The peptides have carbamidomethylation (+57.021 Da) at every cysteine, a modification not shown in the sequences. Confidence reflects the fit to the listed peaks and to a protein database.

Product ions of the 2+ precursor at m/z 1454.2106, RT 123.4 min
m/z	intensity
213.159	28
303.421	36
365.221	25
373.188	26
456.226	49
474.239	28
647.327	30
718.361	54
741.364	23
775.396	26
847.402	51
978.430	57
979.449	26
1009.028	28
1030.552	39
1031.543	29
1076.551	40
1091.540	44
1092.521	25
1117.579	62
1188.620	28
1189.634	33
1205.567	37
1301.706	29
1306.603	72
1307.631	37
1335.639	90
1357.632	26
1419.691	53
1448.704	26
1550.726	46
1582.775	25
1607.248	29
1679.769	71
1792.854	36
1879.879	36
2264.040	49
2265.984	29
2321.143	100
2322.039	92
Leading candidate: IVCTIGPASESIEMLTNLMEAGMNVAR
Confidence: secure, 99%
Modifications: only the fixed ones
Theoretical neutral mass: 2906.4010 Da
Intensity explained: 47%
From protein: Pyruvate kinase (BATR1942_12375, A0ABM5M011)
Measured neutral mass: 2906.407 Da
Residues whose order the peaks leave open: I1-V2, I5-G6, P7-E10, G22-R27
Peak identities: 213.159 b2 | 373.188 b3 | 456.226 b4-H2O | 474.239 b4 | 647.327 y6 | 718.361 y7 | 847.402 y8 | 978.430 y9 | 1091.540 y10 | 1205.567 y11 | 1306.603 y12 | 1357.632 b13 | 1419.691 y13 | 1550.726 y14 | 1679.769 y15 | 1792.854 y16 | 1879.879 y17 | 2264.040 y21

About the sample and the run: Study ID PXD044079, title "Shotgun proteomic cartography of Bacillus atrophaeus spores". The specimen is from Bacillus atrophaeus ATCC 9372. Conditions of this sample: strain: ATCC 9372; material: spores; extract: SDS-PAGE single band, trypsin digest. Proteins were subjected to digestion with trypsin. Spectra were acquired on Q Exactive HF.